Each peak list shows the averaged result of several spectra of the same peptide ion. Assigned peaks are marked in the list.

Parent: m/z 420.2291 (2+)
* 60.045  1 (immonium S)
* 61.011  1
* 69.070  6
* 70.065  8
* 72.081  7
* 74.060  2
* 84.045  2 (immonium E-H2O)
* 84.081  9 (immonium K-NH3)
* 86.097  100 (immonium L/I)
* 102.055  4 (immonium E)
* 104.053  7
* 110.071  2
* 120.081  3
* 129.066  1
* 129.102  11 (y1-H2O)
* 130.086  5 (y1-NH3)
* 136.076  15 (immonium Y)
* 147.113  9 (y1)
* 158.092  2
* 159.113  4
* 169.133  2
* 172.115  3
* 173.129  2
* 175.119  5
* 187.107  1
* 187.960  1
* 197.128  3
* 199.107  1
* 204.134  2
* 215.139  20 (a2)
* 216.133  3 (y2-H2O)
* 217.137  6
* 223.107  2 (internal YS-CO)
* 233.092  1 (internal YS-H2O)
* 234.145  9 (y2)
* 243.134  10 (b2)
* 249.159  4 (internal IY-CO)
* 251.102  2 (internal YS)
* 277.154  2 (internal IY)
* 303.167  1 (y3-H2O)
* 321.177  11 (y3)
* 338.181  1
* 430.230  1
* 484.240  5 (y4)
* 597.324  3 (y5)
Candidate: IEIYSSK (prob. 0.99)
Modifications: none
Calculated mass: 838.4436 Da
Backbone bonds with an ion: 5 of 6
Stretches of unproven order: I1-E2

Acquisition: Organism: Escherichia coli. Fragment ions were generated by HCD.